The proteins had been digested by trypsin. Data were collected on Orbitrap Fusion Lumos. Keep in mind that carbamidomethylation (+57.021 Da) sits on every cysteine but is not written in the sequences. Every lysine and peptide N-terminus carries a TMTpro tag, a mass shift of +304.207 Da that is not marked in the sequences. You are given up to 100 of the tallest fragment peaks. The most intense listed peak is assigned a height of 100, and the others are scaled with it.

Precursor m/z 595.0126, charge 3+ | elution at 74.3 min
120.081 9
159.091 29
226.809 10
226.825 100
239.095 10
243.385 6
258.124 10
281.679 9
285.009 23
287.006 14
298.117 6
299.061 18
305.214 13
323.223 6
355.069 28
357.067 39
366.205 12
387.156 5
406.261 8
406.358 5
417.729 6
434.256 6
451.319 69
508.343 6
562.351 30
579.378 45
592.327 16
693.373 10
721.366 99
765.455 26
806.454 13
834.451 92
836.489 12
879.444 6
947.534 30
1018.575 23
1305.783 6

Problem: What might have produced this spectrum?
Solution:
  TGEELLAWQK	almost certain

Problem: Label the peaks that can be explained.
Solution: [(159.091, "Imm-W"), (258.124, "AW internal"), (281.679, "y2-NH3++"), (305.214, "intact tag"), (406.261, "b1"), (451.319, "y1"), (562.351, "y2-NH3"), (579.378, "y2"), (592.327, "b3"), (693.373, "a4"), (721.366, "b4"), (765.455, "y3"), (806.454, "a5"), (834.451, "b5"), (836.489, "y4"), (947.534, "b6"), (1018.575, "b7")]

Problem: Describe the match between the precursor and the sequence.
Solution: m/z (calc) = 595.0130; error = -0.7 ppm.

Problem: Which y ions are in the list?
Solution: y1, y2, y3 and y4.

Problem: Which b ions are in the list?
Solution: b1, b3, b4, b5, b6 and b7.

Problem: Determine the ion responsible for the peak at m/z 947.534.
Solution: m/z 947.534 = b6; the first 6 residues (TGEELL), charge 1+.